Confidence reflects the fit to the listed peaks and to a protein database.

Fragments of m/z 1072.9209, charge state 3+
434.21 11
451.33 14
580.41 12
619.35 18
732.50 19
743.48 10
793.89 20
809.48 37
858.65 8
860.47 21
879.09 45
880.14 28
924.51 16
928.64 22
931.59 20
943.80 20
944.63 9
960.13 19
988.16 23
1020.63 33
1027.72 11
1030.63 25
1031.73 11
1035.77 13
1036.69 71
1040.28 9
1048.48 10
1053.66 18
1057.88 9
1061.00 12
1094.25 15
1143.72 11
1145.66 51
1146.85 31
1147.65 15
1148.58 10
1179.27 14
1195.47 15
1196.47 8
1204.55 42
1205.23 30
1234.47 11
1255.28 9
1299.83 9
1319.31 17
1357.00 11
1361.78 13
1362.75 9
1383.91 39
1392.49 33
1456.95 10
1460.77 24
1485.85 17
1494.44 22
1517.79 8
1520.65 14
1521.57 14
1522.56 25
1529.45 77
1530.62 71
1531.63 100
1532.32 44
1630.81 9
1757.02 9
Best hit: [TMTpro]-EANIQAVDSEVGLTK[TMTpro]EDTQEK[TMTpro] (prob. 0.99)
Elemental formula: C119[13C]21H233N29[15N]6O49; Calculated monoisotopic mass: 3215.7343 Da; Error: +2.0 ppm; Explained intensity: 52%; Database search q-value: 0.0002; Protein match: STE20-like serine/threonine-protein kinase (SLK, Q9H2G2); Residues: 510-530; Species: Homo sapiens; Observed mass: 3215.741 Da
Annotated peaks:
| m/z | ion |
|---|---|
| 434.21 | b1 |
| 451.33 | y1 |
| 580.41 | y2 |
| 619.35 | b3 |
| 732.50 | b4 |
| 743.48 | y7^2 |
| 809.48 | y4 |
| 860.47 | b5 |
| 879.09 | y10^2 |
| 924.51 | y5 |
| 928.64 | y11^2 or y20^3 |
| 931.59 | b6 |
| 1027.72 | y13-H2O^2 |
| 1030.63 | b7 |
| 1031.73 | b7 M+1 |
| 1036.69 | y13^2 |
| 1053.66 | y6 |
| 1094.25 | y14^2 |
| 1143.72 | y15^2 |
| 1145.66 | b8 |
| 1146.85 | b8 M+1 |
| 1179.27 | y16^2 |
| 1204.55 | b17^2 |
| 1255.28 | b18^2 |
| 1299.83 | y18^2 |
| 1319.31 | b19^2 |
| 1357.00 | y19^2 |
| 1361.78 | b10 |
| 1362.75 | b10 M+1 |
| 1383.91 | b20^2 |
| 1392.49 | y20^2 |
| 1460.77 | b11 |
| 1485.85 | y7 |
| 1517.79 | b12 |
| 1630.81 | b13 |
| 1757.02 | y10 |

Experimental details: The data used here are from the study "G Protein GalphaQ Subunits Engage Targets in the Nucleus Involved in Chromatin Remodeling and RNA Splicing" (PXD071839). Organism: Homo sapiens. Sample details: strain: HEK293A; material: cells; extract: streptavidin pulldown of biotinylated proteins; multiplexed conditions: Galphaq(Q209L)-TurboID, Galphaq(wild type)-TurboID, TurboID-CaaX control. Proteins were subjected to digestion with trypsin. Which instrument and fragmentation? Orbitrap Fusion and CID. Fragment m/z values are accurate only to about 0.5.